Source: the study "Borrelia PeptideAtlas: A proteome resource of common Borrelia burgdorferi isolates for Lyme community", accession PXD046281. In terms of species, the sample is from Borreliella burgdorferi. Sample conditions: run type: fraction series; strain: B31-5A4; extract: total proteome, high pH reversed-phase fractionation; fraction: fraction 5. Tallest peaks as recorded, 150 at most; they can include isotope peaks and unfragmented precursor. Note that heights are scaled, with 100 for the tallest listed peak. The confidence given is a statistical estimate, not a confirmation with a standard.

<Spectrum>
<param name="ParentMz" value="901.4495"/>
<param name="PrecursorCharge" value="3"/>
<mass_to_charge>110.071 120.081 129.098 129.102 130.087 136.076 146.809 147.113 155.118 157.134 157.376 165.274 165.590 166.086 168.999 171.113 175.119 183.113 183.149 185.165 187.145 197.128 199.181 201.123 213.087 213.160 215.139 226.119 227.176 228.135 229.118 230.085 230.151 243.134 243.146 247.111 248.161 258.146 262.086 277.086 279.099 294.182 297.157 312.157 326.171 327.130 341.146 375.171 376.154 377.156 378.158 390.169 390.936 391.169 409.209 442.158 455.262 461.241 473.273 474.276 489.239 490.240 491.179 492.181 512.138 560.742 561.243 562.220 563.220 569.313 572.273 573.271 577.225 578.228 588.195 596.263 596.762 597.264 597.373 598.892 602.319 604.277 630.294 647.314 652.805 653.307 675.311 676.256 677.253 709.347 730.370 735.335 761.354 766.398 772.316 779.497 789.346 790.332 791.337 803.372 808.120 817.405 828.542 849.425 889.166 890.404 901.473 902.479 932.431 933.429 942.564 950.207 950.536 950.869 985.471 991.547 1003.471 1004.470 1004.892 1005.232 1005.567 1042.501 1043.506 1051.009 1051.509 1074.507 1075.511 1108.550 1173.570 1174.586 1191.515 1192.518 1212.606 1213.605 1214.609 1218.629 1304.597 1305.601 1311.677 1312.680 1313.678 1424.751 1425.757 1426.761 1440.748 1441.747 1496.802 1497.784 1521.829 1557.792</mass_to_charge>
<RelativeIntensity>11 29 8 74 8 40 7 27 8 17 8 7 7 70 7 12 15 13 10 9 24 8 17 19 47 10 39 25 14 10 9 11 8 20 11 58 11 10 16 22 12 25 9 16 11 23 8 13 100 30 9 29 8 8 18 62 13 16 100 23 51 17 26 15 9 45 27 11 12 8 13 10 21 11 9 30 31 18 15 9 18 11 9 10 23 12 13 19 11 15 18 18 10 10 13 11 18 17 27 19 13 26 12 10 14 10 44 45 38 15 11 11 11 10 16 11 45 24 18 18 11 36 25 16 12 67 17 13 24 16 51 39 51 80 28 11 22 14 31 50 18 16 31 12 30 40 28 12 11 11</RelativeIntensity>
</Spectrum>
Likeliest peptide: VM[Oxidation]ELIPDNDYALVGIGHLYYDFK via the M+1 peak
Confidence in the match: 80%
Alternative assignments: VM[Oxidation]ELIPDN[Deamidated]DYALVGIGHLYYDFK (10%)
The extra dalton could be deamidation or an isotope peak.
Observed mass: 2701.327 Da (M+1 peak)
Fragment ions (first sequence): 147.113 = y1; 294.182 = y2; 409.209 = y3; 572.273 = y4; 735.335 = y5; 985.471 = y7; 1042.501 = y8; 1212.606 = y10; 1311.677 = y11; 1424.751 = y12; 247.111 = b2; 376.154 = b3; 489.239 = b4; 602.319 = b5; 129.102 = y1-H2O; 130.087 = y1-NH3; 183.113 = b2-CH4SO; 312.157 = b3-CH4SO; 461.241 = a4; 228.135 = GIG internal; 326.171 = IPD internal; 327.130 = PDN internal; 390.169 = M[Oxidation]EL internal; 442.158 = YYD internal; 676.256 = PDNDYA internal; 110.071 = imm(H); 120.081 = imm(F); 136.076 = imm(Y); 377.156 = b3 iso1; 378.158 = b3 iso2; 391.169 = M[Oxidation]EL internal iso1; 490.240 = b4 iso1; 573.271 = y4 iso1; 677.253 = PDNDYA internal iso1; 1043.506 = y8 iso1; 1213.605 = y10 iso1; 1214.609 = y10 iso2; 1312.680 = y11 iso1; 1313.678 = y11 iso2; 1425.757 = y12 iso1; 1426.761 = y12 iso2